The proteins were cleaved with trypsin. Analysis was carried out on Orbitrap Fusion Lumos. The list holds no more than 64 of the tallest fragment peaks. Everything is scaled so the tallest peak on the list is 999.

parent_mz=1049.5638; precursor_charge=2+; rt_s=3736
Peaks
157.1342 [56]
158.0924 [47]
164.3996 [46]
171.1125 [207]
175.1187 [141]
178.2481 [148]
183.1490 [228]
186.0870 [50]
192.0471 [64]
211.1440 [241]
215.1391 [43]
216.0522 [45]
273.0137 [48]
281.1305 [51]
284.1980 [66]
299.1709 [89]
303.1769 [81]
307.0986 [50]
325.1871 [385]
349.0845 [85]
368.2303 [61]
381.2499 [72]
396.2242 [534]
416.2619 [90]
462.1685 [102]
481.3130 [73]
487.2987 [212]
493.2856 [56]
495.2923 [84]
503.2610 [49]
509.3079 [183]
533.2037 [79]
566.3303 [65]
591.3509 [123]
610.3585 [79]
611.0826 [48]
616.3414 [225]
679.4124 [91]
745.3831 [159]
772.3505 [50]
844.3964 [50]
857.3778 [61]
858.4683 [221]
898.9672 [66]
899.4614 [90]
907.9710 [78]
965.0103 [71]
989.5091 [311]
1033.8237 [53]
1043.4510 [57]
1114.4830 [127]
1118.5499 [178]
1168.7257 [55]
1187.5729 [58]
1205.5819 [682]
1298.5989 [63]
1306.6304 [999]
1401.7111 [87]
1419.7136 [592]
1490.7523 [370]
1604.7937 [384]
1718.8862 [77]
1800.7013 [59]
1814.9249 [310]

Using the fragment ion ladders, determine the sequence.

The uncharged mass of the precursor at m/z 1049.5638 (2+) is 2097.113 Da.

In the y series, reading runs from the C-terminus and begins at water plus a proton (19.018):
y1 175.1187: +156.1009 = R
y2 303.1769: +128.0582 = Q
y3 416.2619: +113.0850 = L/I
y4 487.2987: +71.0368 = A
y5 616.3414: +129.0427 = E
y6 745.3831: +129.0417 = E
y7 858.4683: +113.0852 = L/I
y8 989.5091: +131.0408 = M
y9 1118.5499: +129.0408 = E
y10 1205.5819: +87.0320 = S
y11 1306.6304: +101.0485 = T
y12 1419.7136: +113.0832 = L/I
y13 1490.7523: +71.0387 = A
y14 1604.7937: +114.0414 = N
y16 1814.9249: +210.1312 = a gap that may be L/I + P (this step gives no order)
Remaining mass between the last y ion and MH+: 283.20 = unidentified residues

The b series is read from the N-terminus and starts from a proton (1.007):
b2 171.1125: +170.1052 = a gap that may be A + V, or G + L/I (this step gives no order)
b3 284.1980: +113.0855 = L/I
b4 381.2499: +97.0519 = P
b? 679.4124: +298.1625 = unidentified residues

The complement of y 1604.7937 lies 113.08 from b 381.2499: L/I

These singly charged ions give only part of the sequence: [170.1052 Da]LPLNALTSEMLEEALQR. L = Leu or Ile.

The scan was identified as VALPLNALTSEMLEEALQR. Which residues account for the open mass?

170.1052 = VA (calculated 170.106)
Total: 2097.114 Da calculated, 2097.113 Da from the precursor.

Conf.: very strong
Ion assignments: 175.1187 -> y1 | 303.1769 -> y2 | 416.2619 -> y3 | 487.2987 -> y4 | 616.3414 -> y5 | 745.3831 -> y6 | 858.4683 -> y7 | 989.5091 -> y8 | 1118.5499 -> y9 | 1205.5819 -> y10 | 1306.6304 -> y11 | 1419.7136 -> y12 | 1490.7523 -> y13 | 1604.7937 -> y14 | 1814.9249 -> y16 | 907.9710 -> y16(2+) | 171.1125 -> b2 | 284.1980 -> b3 | 381.2499 -> b4 | 679.4124 -> b7 | 158.0924 -> y1-NH3 | 1187.5729 -> y10-H2O | 1401.7111 -> y12-H2O | 898.9672 -> y16-H2O(2+) | 899.4614 -> y16-NH3(2+) | 591.3509 -> b6-NH3 | 183.1490 -> internal-LP-CO | 186.0870 -> internal-NA | 211.1440 -> internal-LP | 215.1391 -> internal-LT | 299.1709 -> internal-LNA | 325.1871 -> internal-PLN | 396.2242 -> internal-PLNA | 509.3079 -> internal-PLNAL | 610.3585 -> internal-PLNALT